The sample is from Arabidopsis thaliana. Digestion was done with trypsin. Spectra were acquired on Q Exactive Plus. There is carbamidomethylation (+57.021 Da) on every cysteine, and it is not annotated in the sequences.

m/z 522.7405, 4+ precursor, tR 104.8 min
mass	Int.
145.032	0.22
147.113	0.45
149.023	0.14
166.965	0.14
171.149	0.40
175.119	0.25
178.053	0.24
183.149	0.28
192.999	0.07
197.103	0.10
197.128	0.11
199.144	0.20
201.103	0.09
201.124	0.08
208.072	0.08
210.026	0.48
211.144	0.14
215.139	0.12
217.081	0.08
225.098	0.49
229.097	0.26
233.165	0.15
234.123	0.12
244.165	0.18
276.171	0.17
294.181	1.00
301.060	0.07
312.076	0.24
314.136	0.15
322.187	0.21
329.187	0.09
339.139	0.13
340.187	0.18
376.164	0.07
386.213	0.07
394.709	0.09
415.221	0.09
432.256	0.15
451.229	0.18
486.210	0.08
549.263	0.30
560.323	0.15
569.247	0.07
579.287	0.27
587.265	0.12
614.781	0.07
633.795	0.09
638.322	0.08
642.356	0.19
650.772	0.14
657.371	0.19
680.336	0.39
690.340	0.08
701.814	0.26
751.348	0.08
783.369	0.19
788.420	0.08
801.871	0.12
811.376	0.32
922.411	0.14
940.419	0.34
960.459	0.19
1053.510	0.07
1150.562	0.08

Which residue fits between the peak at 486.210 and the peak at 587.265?
The difference is 101.055, which corresponds to threonine (T), residue mass 101.048.

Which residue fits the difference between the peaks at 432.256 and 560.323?
Gap: 128.067 | Match: glutamine (Q) | Residue mass: 128.059

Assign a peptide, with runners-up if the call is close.
SHNFTVSSMHGDMPQKER
Reliability: firm, 99%

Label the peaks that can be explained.
175.119 y1; 432.256 y3; 560.323 y4; 657.371 y5; 329.187 y5 2+; 394.709 y6 2+; 960.459 y8; 549.263 y9 2+; 614.781 y10 2+; 701.814 y12 2+; 751.348 y13 2+; 801.871 y14 2+; 225.098 b2; 339.139 b3; 486.210 b4; 587.265 b5; 650.772 b12 2+; 569.247 b5-H2O; 197.103 a2

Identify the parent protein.
Eukaryotic initiation factor 4A-III homolog (EIF4A3, Q94A52), residues 296 to 313; it is shared, with other genes numbering 2.

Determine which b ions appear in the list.
b2, b3, b4, b5 and b12.